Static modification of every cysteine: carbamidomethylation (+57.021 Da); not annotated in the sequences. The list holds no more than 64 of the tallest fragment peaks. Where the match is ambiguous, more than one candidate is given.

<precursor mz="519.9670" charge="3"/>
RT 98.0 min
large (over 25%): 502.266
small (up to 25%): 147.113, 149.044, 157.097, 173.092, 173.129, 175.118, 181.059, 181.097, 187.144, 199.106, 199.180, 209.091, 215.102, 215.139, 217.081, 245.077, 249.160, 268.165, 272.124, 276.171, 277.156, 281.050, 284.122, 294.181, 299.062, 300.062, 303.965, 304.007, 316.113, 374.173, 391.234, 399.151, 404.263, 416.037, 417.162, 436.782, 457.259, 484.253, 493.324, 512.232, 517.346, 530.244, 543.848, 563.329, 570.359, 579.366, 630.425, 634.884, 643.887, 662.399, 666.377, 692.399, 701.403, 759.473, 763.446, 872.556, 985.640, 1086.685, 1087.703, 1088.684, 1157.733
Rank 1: GVDEATIIEILTKR
Confidence: 99%
PTMs: none
Monoisotopic mass: 1556.8774 Da
Error: +1.2 ppm
Matched intensity: 36%
Bond coverage: 11 of 13
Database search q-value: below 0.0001
Residues whose order the peaks leave open: G1-V2, T12-K13
Peak labels: 175.118 -> y1+; 404.263 -> y3+; 517.346 -> y4+; 630.425 -> y5+; 759.473 -> y6+; 872.556 -> y7+; 436.782 -> y7++; 985.640 -> y8+; 493.324 -> y8++; 1086.685 -> y9+; 543.848 -> y9++; 1157.733 -> y10+; 579.366 -> y10++; 643.887 -> y11++; 701.403 -> y12++; 157.097 -> b2+; 272.124 -> b3+; 570.359 -> y10-H2O++; 634.884 -> y11-H2O++; 316.113 -> DEA internal; 417.162 -> DEAT internal

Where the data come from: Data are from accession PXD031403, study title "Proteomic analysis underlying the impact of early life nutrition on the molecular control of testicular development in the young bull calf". The biological material was derived from Bos taurus. Sample details: material: testes parenchyma. Protein cleavage by trypsin. The measurements used Q Exactive as the mass spectrometer and HCD for fragmentation.